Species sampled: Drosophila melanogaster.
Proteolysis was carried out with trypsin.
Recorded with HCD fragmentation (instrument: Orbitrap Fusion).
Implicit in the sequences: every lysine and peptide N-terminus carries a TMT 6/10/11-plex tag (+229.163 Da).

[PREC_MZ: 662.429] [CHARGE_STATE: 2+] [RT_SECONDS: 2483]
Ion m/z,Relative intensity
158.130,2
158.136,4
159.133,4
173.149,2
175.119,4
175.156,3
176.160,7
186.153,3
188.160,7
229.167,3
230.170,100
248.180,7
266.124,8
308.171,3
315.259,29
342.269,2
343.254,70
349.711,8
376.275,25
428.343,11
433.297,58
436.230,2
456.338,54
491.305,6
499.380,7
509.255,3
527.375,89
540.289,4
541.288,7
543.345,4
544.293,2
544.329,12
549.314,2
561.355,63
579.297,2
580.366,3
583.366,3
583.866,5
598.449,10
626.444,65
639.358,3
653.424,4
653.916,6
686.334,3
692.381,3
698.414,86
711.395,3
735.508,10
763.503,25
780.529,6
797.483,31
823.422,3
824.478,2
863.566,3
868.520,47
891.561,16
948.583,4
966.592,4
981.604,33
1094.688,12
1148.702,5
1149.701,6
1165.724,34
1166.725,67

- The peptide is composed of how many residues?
  The peptide has 8 residues.

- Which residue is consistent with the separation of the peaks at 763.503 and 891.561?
  The gap comes to 128.058. The residue that fits is glutamine (Q), residue mass 128.059.

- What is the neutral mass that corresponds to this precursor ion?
  From (m/z − 1.00728) × 2 we get 1322.843 Da.

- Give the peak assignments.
  376.275 [y1 +K], 433.297 [y2 +G], 561.355 [y3 +Q], 698.414 [y4 +H], 349.711 [y4^2], 797.483 [y5 +V], 868.520 [y6 +A], 981.604 [y7 +I], 491.305 [y7^2], 343.254 [b1 +L], 456.338 [b2 +I], 527.375 [b3 +A], 626.444 [b4 +V], 763.503 [b5 +H], 891.561 [b6 +Q], 948.583 [b7 +G], 543.345 [y3-H2O], 544.329 [y3-NH3], 315.259 [a1], 428.343 [a2], 499.380 [a3], 598.449 [a4], 735.508 [a5], 863.566 [a6], 653.424 [parent-H2O^2], 653.916 [parent-NH3^2], 266.124 [int(HQ)], 308.171 [int(AVH)], 436.230 [int(AVHQ)], 230.170 [cleaved tag]

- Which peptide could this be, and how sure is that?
  1) LIAVHQGK | confident, 99%

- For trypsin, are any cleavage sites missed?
  The peptide contains none.